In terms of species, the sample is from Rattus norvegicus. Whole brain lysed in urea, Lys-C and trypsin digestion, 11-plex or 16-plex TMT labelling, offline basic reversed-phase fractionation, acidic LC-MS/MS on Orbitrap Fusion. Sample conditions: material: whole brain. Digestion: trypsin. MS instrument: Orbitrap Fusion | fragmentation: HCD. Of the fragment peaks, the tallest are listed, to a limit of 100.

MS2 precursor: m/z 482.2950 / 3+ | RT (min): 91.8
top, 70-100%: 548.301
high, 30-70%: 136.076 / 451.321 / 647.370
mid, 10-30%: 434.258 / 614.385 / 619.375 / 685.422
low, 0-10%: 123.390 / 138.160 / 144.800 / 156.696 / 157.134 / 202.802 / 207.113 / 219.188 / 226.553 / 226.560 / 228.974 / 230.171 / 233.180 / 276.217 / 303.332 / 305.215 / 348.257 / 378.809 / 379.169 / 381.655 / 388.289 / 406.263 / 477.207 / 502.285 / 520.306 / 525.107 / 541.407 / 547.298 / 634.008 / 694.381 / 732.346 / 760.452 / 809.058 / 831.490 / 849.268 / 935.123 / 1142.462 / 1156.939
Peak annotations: 451.32: y1, 614.39: y2, 685.42: y3, 434.26: b1, 548.30: b2, 647.37: b3, 760.45: b4, 831.49: b5, 406.26: a1, 520.31: a2, 619.38: a3, 136.08: imm(Y), 305.22: intact tag
Suggested sequence: (+304.21)-ENVLAYK(+304.21)
Confidence in the match: high, 98%
PTMs: a TMTpro tag on the N-terminus and a TMTpro tag on K7
Theoretical neutral mass: 1443.8583 Da
Precursor mass error: +3.4 ppm
Bond coverage: 6 of 6
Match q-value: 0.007
Protein: Ubiquitin carboxyl-terminal hydrolase 46 (Usp46, F1M625)
Precursor neutral mass: 1443.863 Da